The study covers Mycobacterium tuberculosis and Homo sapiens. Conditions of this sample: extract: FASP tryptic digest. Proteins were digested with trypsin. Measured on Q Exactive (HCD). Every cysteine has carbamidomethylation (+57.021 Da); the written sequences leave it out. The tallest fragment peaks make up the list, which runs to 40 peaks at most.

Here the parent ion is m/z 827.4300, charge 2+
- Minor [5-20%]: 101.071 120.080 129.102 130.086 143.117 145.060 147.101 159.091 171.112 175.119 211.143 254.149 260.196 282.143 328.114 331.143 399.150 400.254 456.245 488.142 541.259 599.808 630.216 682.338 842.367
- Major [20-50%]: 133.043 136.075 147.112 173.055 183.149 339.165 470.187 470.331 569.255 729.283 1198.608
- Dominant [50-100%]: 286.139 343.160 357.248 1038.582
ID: (carb)-ELGICPDDAAVIPIK, probability 90%
Formula: C72H120N18O24S; Mass error: +0.7 ppm; Cleavages seen: 9 of 14; Precursor neutral mass: 1652.845 Da; Residues the ladder does not order: P6-V11
Fragment annotation: 147.112 -> y1+, 260.196 -> y2+, 357.248 -> y3+, 470.331 -> y4+, 1038.582 -> y10+, 1198.608 -> y11+, 599.808 -> y11++, 173.055 -> b1+, 286.139 -> b2+, 343.160 -> b3+, 456.245 -> b4+, 129.102 -> y1-H2O+, 130.086 -> y1-NH3+, 145.060 -> a1+, 143.117 -> internal LG-CO, 171.112 -> internal LG, 183.149 -> internal IP-CO, 211.143 -> internal IP, 328.114 -> internal PDD, 331.143 -> internal GIC, 399.150 -> internal PDDA, 470.187 -> internal PDDAA, 488.142 -> internal CPDD, 569.255 -> internal PDDAAV, 133.043 -> imm C(cam)